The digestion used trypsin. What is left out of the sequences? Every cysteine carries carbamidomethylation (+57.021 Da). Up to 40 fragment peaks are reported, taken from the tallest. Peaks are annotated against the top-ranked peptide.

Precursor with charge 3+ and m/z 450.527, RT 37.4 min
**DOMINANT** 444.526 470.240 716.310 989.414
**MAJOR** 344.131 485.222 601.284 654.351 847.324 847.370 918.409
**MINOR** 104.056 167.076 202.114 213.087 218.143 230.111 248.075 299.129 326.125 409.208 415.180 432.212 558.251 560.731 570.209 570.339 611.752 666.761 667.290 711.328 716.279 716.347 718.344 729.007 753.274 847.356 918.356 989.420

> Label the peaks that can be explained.
104.056 [imm M], 213.087 [b(2)-17], 230.111 [b(2)], 344.131 [b(3)-17], 415.180 [y(7)-18^2+], 444.526 [precursor-18^3+], 470.240 [y(4)], 485.222 [b(5)-18], 560.731 [y(10)^2+], 601.284 [y(5)], 716.310 [y(6)], 847.356 [y(7)], 989.420 [y(9)]

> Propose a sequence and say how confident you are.
1. QTMAAMDMDHAK [near certain]

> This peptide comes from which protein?
Merlin/moesin/ezrin/radixin (D915_005937, A0A4E0RBC1), residues 404 to 415.

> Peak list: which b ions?
b2.

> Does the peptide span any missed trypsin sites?
Missed sites: 0.

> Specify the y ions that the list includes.
y4, y5, y6, y7, y9 and y10.